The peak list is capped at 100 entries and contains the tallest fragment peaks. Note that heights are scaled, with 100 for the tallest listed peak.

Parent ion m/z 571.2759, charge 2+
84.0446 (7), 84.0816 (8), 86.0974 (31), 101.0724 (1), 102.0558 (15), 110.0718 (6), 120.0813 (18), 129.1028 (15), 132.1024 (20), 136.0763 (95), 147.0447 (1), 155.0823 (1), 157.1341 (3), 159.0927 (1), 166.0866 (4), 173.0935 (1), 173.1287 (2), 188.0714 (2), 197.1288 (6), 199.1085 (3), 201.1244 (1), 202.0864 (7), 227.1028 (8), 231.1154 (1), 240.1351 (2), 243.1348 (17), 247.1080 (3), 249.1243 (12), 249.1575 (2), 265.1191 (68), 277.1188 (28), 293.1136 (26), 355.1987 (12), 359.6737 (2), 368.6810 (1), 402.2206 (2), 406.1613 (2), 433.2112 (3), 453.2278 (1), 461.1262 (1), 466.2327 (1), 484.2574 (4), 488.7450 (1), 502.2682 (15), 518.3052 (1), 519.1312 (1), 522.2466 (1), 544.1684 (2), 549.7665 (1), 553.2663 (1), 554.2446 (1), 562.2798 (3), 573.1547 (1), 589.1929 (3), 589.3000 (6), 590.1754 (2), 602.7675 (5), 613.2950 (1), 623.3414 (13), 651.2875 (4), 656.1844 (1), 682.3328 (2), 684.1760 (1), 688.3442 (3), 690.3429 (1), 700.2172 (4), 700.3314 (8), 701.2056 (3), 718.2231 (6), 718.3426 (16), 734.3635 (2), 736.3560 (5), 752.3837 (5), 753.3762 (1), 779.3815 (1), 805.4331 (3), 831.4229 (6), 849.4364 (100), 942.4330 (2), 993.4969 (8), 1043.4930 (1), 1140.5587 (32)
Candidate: YEPEKFSEI
Confidence: 98%
Lower-ranked matches: none
Modified residues: none
Calculated mass: 1140.5339 Da
Bonds covered: 4 of 8
Protein's organism: Homo sapiens
Stretches of unproven order: Y1-E2, K5-E8
Peaks accounted for: imm. E-H2O 84.0446, imm. K-NH3 84.0816, imm. L/I 86.0974, imm. E 102.0558, imm. F 120.0813, y1 132.1024, imm. Y 136.0763, internal-EP-CO 199.1085, internal-EP 227.1028, y2-H2O 243.1348, a2 265.1191, b2 293.1136, internal-PEK 355.1987, internal-PEKF 502.2682, internal-PEKFS 589.3000, y5 623.3414, internal-PEKFSE 718.3426, y6 752.3837, y7-H2O 831.4229, y7 849.4364

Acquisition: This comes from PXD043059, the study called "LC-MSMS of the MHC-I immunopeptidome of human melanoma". The analysed material came from Homo sapiens. Tissue or cell lysis in CHAPS buffer, MHC I immunoprecipitation with W6/32 antibody beads, acid elution, C18 stage-tip peptide isolation; nanoLC-MS/MS on Orbitrap (Q Exactive HF / HF-X), positive mode, data-dependent acquisition. Note that the peptides were measured with no protease digestion.